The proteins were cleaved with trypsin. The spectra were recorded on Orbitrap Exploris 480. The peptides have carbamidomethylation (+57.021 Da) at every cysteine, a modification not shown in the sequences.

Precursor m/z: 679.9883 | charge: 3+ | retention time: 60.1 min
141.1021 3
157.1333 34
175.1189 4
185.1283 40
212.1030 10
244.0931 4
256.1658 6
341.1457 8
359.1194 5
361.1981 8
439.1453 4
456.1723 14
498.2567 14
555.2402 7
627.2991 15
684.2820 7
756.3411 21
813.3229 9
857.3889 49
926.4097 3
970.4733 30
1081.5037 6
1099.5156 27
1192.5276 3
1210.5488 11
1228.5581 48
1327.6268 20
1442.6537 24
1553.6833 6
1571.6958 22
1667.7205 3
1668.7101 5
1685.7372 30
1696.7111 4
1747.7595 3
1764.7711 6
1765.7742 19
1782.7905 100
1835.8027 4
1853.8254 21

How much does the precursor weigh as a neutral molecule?
From (m/z − 1.00728) × 3 we get 2036.943 Da.

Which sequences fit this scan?
ALAPNEDVEELTEEHWR, secure

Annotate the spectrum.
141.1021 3 ?
157.1333 34 a2
175.1189 4 y1
185.1283 40 b2
212.1030 10 PN internal
244.0931 4 NE internal
256.1658 6 b3
341.1457 8 PNE internal
359.1194 5 NED internal
361.1981 8 y2
439.1453 4 ?
456.1723 14 PNED internal
498.2567 14 y3
555.2402 7 PNEDV internal
627.2991 15 y4
684.2820 7 PNEDVE internal
756.3411 21 y5
813.3229 9 ?
857.3889 49 y6
926.4097 3 ?
970.4733 30 y7
1081.5037 6 y8-H2O
1099.5156 27 y8
1192.5276 3 ?
1210.5488 11 y9-H2O
1228.5581 48 y9
1327.6268 20 y10
1442.6537 24 y11
1553.6833 6 y12-H2O
1571.6958 22 y12
1667.7205 3 y13-H2O
1668.7101 5 y13-NH3
1685.7372 30 y13
1696.7111 4 ?
1747.7595 3 ?
1764.7711 6 y14-H2O
1765.7742 19 y14-NH3
1782.7905 100 y14
1835.8027 4 y15-H2O
1853.8254 21 y15

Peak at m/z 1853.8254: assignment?
The peak at m/z 1853.8254 belongs to y15, i.e. the last 15 residues (APNEDVEELTEEHWR), charge 1+.

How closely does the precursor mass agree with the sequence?
theoretical_mz=679.9886; error=-0.4 ppm.